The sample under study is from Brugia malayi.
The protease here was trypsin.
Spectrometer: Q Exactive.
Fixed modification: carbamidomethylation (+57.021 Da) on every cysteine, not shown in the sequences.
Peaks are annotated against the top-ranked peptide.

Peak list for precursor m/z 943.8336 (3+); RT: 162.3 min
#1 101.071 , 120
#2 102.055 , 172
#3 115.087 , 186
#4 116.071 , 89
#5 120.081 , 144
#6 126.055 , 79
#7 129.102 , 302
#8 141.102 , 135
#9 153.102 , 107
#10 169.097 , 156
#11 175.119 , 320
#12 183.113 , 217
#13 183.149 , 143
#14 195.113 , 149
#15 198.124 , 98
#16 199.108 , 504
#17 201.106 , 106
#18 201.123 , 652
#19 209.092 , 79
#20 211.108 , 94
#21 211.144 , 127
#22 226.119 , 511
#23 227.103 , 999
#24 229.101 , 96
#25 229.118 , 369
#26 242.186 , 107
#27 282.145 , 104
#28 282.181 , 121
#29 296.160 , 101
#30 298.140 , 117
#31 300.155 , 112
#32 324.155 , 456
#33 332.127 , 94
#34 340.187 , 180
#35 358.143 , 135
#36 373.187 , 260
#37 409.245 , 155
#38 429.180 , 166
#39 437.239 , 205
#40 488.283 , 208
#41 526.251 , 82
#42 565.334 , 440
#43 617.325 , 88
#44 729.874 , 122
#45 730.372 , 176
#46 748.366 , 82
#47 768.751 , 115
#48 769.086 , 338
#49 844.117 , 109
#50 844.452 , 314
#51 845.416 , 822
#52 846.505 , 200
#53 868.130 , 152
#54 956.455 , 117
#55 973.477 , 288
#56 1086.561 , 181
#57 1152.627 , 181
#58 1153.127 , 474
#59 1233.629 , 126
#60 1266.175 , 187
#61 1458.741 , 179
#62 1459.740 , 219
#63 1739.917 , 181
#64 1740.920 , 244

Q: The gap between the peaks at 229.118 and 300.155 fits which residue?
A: gap=71.037; residue=alanine (A); residue mass=71.037

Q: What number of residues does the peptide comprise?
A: 25 residues long.

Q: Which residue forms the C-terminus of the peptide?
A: Arginine, R.

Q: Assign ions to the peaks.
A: 175.119 [y1 +R], 488.283 [y4 +AIE], 617.325 [y5 +E], 748.366 [y6 +M], 845.416 [y7 +P], 973.477 [y8 +Q], 1086.561 [y9 +I], 1233.629 [y10 +F], 1458.741 [y12 +PQ], 729.874 [y12²⁺], 1739.917 [y15 +PLA], 1152.627 [y20²⁺], 844.117 [y22³⁺ +PE], 229.118 [b2 +EV], 300.155 [b3 +A], 526.251 [b5 +PE], 956.455 [y8-NH3], 211.108 [b2-H2O], 282.145 [b3-H2O], 102.055 [a1], 201.123 [a2], 282.181 [internal-PLA], 298.140 [internal-APE], 324.155 [internal-PEP], 332.127 [internal-MEA], 340.187 [internal-PEL], 358.143 [internal-PME], 373.187 [internal-PQF], 429.180 [internal-PMEA], 437.239 [internal-PPEL], 565.334 [internal-PPELK], 101.071 [Q immonium], 120.081 [F immonium], 730.372 [y12²⁺ 13C], 844.452 [y22³⁺ 13C], 1153.127 [y20²⁺ 13C], 1459.740 [y12 13C], 1740.920 [y15 13C]

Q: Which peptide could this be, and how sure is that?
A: EVAPEPPELKPLAPQFIQPMEAIER (0.99)